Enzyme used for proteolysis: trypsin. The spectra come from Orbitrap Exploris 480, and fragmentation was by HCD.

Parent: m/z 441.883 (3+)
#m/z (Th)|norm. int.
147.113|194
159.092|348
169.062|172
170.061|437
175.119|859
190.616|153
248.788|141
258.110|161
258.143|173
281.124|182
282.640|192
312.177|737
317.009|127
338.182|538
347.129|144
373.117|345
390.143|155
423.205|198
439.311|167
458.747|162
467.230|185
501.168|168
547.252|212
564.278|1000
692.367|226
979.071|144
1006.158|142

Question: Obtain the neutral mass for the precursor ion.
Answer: The calculation (m/z − 1.00728) × 3 returns 1322.627 Da.

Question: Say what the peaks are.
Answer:
| m/z | ion |
|---|---|
| 175.119 | y1 +R |
| 338.182 | y2 +Y |
| 467.230 | y3 +E |
| 564.278 | y4 +P |
| 282.640 | y4²⁺ |
| 692.367 | y5 +K |
| 547.252 | y4-NH3 |
| 458.747 | y7-NH3²⁺ |
| 169.062 | b2-H2O |
| 373.117 | b4-H2O |
| 501.168 | b5-H2O |
| 390.143 | int. GGM(+15.99)Q |

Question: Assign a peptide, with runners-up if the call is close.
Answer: EGGM(+15.99)QLKPEYR [0.99]